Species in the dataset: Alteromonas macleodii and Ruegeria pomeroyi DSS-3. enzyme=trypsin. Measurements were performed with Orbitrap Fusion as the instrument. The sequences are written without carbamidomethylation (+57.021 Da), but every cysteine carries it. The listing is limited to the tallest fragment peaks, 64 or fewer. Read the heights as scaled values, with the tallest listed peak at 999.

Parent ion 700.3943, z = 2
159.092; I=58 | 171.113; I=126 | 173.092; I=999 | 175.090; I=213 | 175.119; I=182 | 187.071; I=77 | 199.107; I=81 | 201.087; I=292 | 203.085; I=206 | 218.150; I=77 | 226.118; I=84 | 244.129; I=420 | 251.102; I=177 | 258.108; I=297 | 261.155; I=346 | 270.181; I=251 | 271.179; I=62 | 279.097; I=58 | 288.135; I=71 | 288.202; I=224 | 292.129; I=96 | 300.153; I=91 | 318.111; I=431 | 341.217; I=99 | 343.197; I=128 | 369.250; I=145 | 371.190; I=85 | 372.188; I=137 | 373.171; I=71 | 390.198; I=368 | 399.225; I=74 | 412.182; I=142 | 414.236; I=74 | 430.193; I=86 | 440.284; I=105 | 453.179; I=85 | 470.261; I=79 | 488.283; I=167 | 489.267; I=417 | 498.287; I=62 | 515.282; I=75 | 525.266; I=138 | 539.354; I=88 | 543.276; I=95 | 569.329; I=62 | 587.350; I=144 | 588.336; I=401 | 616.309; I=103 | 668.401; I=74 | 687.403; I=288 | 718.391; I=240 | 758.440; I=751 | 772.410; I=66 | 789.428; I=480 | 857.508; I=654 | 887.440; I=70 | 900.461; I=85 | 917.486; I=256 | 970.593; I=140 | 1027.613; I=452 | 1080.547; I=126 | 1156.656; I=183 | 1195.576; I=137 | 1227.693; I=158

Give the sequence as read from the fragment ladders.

Given a precursor m/z of 700.3943 and a charge of 2+, the neutral mass equals 1398.774 Da.

y ladder, starting at 19.018 for water plus a proton, read from the C-terminus:
y(n) 261.155: +242.137 = possibly E + L/I, or K + N
y(n) 390.198: +129.043 = E
y(n) 489.267: +99.069 = V
y(n) 588.336: +99.069 = V
y(n) 687.403: +99.067 = V
y(n) 758.440: +71.037 = A
y(n) 857.508: +99.068 = V
y(n) 970.593: +113.085 = L/I
y(n) 1027.613: +57.020 = G
y(n) 1156.656: +129.043 = E
y(n) 1227.693: +71.037 = A
Mass difference, last y ion to MH+: 172.09 = possibly A + T

Series: b; read from: N-terminus; start: a proton (1.007):
b2 173.092: +172.085 = possibly A + T
b3 244.129: +71.037 = A
b4 373.171: +129.042 = E
b5 430.193: +57.022 = G
b6 543.276: +113.083 = L/I

What the steps support is <172.085>AEGLVAVVVE<242.137>; they leave the rest open. I and L are not distinguished.

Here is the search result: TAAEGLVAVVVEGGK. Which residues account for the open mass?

Gap 172.085 -> TA (172.085)
Gap 242.137 -> GGK (242.138)
The peptide's calculated mass is 1398.772 Da.

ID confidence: high
Labelled peaks: 171.113 is int(GL) | 173.092 is b2 | 187.071 is int(EG) | 201.087 is int(AE) | 226.118 is b3-H2O | 244.129 is b3 | 258.108 is int(AEG) | 261.155 is y3 | 270.181 is int(GLV) | 300.153 is int(EGL) | 341.217 is int(GLVA) | 369.250 is int(VAVV) | 371.190 is int(AEGL) | 372.188 is y4-H2O | 373.171 is b4 | 390.198 is y4 | 399.225 is int(EGLV) | 412.182 is b5-H2O | 430.193 is b5 | 489.267 is y5 | 515.282 is a6 | 525.266 is b6-H2O | 543.276 is b6 | 588.336 is y6 | 687.403 is y7 | 758.440 is y8 | 857.508 is y9 | 970.593 is y10 | 1027.613 is y11 | 1156.656 is y12 | 1227.693 is y13
Likely also present: MADYQAMVAELR/2 at m/z 699.33, with 175.119 is y1 | 203.085 is b2 | 288.202 is y2 | 318.111 is b3 | 488.283 is y4 | 587.350 is y5 | 718.391 is y6 | 789.428 is y7 | 917.486 is y8 | 1080.547 is y9 | 1195.576 is y10